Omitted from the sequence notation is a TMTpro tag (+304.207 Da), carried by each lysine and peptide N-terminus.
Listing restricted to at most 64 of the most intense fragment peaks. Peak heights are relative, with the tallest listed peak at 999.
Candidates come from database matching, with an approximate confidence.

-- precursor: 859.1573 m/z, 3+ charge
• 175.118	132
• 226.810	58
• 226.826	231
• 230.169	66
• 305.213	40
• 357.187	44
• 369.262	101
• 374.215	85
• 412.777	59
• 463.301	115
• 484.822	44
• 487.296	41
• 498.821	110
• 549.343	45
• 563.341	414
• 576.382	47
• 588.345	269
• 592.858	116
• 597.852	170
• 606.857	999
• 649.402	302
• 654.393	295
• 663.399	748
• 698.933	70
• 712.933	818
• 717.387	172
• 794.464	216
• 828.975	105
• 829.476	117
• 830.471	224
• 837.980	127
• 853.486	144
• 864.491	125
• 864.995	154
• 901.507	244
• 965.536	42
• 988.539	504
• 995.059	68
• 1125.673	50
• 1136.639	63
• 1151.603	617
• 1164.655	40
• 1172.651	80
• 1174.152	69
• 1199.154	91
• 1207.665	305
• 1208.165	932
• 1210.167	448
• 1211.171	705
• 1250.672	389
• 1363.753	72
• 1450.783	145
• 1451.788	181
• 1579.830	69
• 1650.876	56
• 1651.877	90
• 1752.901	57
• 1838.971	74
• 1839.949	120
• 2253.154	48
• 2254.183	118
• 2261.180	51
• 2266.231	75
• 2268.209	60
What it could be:
* KSTAESIVYSALETLAQR	99%
Modified residues: only the fixed ones
Elemental formula: C101[13C]14H193N25[15N]4O36
Theoretical neutral mass: 2574.4514 Da
Share of listed intensity explained: 65%
Fragment ions: 175.118 y1, 305.213 intact tag, 357.187 y3-NH3, 369.262 b1(2+), 374.215 y3, 412.777 b2(2+), 463.301 b3(2+), 487.296 y4, 498.821 b4(2+), 563.341 b5(2+), 588.345 y5, 597.852 b6-H2O(2+), 606.857 b6(2+), 654.393 b7-H2O(2+), 663.399 b7(2+), 712.933 b8(2+), 717.387 y6, 794.464 b9(2+), 828.975 b10-H2O(2+), 829.476 b10-H2O(2+) M+1, 830.471 y7, 837.980 b10(2+), 853.486 precursor-NH3(3+), 864.491 b11-H2O(2+), 864.995 b11-H2O(2+) M+1, 901.507 y8, 988.539 y9, 1125.673 b5, 1151.603 y10, 1250.672 y11, 1363.753 y12, 1450.783 y13, 1451.788 y13 M+1, 1579.830 y14, 1650.876 y15, 1651.877 y15 M+1

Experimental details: Digestion was done with trypsin. Which instrument? Orbitrap Fusion Lumos.